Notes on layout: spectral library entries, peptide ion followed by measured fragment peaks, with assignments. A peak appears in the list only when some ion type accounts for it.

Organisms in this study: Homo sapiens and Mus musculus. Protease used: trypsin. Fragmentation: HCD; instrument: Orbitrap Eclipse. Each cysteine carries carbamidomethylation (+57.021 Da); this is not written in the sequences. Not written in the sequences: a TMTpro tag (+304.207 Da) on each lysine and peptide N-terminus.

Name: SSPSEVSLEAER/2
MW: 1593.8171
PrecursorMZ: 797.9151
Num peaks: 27
158.092 17 y1-NH3
175.119 100 y1
287.135 14 y2-NH3
296.124 15 internal PSE-H2O
305.215 22 cleaved tag
314.135 26 internal PSE
358.173 11 y3-NH3
364.252 13 a1
375.199 71 y3
392.247 46 b1
401.167 17 internal SPSE
413.204 25 internal PSEV
451.284 12 a2
479.279 39 b2
500.236 18 internal PSEVS
504.242 14 y4
617.326 22 y5
663.363 17 b4
704.357 21 y6
764.412 11 a5
792.406 70 b5
803.426 68 y7
891.475 25 b6
960.495 25 b7-H2O
978.507 30 b7
1116.553 82 y10
1203.585 34 y11
Conf.: 0.99

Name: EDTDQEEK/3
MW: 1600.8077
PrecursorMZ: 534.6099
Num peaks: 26
189.087 4 internal DT-CO
199.071 13 internal DT-H2O
217.082 6 internal DT
226.163 6 y1 2+
240.098 5 internal QE-H2O
244.093 6 internal DQ
258.108 6 internal QE
281.680 9 y2-H2O 2+
305.214 36 cleaved tag
406.262 10 a1
434.257 54 b1
451.320 100 y1
531.273 6 b2-H2O
549.284 89 b2
562.352 27 y2-H2O
580.363 54 y2
622.337 8 a3
632.321 35 b3-H2O
650.331 44 b3
691.394 9 y3-H2O
709.405 29 y3
747.347 7 b4-H2O
765.358 72 b4
820.437 7 y4-NH3
865.422 6 a5
893.416 12 b5
Conf.: 0.99

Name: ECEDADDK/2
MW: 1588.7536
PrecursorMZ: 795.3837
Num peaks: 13
305.214 71 cleaved tag
406.262 25 a1
434.257 71 b1
451.320 100 y1
566.347 54 y2
594.286 26 b2
681.374 30 y3
723.331 23 b3
752.410 44 y4
838.357 78 b4
867.436 27 y5
1024.418 57 b6
1139.446 46 b7
Conf.: 0.99

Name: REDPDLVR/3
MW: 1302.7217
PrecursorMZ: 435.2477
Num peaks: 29
157.108 5 y1-H2O
158.092 17 y1-NH3
175.119 81 y1
185.092 7 internal DP-CO
185.165 13 internal LV-CO
201.123 4 internal DL-CO
213.087 49 internal DP
213.160 6 internal LV
229.118 7 internal DL
231.161 9 b1 2+
257.161 16 y2-NH3
274.187 10 y2
295.683 6 b2 2+
300.180 6 y5 2+
305.215 13 cleaved tag
326.171 31 internal PDL
353.196 62 b3 2+
370.245 6 y3-NH3
387.272 72 y3
425.240 4 internal PDLV
459.236 30 b5 2+
485.272 5 y4-NH3
502.298 15 y4
573.332 7 b2-NH3
582.325 8 y5-NH3
599.351 100 y5
688.358 7 b3-NH3
843.419 7 y7
917.464 4 b5
Conf.: 0.99